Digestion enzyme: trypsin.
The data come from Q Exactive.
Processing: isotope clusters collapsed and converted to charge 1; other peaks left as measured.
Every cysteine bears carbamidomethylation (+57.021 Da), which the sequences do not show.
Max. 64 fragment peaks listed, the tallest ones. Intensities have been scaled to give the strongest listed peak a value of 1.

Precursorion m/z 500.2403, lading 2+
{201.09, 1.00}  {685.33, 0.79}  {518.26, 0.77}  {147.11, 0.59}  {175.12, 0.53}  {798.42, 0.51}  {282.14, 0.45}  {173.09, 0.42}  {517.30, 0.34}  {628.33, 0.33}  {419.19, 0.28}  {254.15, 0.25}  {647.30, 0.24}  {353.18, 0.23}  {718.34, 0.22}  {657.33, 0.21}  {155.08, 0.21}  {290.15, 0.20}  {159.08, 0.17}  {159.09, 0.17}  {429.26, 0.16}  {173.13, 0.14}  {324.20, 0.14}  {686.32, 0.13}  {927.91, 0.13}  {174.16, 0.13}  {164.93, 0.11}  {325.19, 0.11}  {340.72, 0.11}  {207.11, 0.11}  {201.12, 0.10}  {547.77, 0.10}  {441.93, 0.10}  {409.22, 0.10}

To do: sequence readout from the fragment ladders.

The 2+ precursor ion, m/z 500.2403, has neutral mass 998.466 Da.

The y series goes from the C-terminus, and its starting value is water plus a proton (19.018):
y1 175.12: +156.10 = R
y2 290.15: +115.03 = D
y3 419.19: +129.04 = E
y4 518.26: +99.07 = V
y5 647.30: +129.04 = E
y6 718.34: +71.04 = A
From: last y ion; to: whole peptide (MH+); difference: 281.13 = a gap (residues unknown)

b series, read from the N-terminus, starting from a proton (1.007):
b? 282.14: +281.13 = a gap (residues unknown)
b? 353.18: +71.04 = A

So far the sequence reads [gap 281.13]AEVEDR, with masses in place of the unread parts.

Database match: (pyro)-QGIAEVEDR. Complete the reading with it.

- (pyro)-QGI: calculated 281.138, observed 281.13
Total: 998.467 Da calculated, 998.466 Da from the precursor.

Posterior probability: 99%
Fragment assignments: y1 = 175.12 | y2 = 290.15 | y3 = 419.19 | y4 = 518.26 | y5 = 647.30 | y6 = 718.34 | b3 = 282.14 | b4 = 353.18 | a3 = 254.15 | a4 = 325.19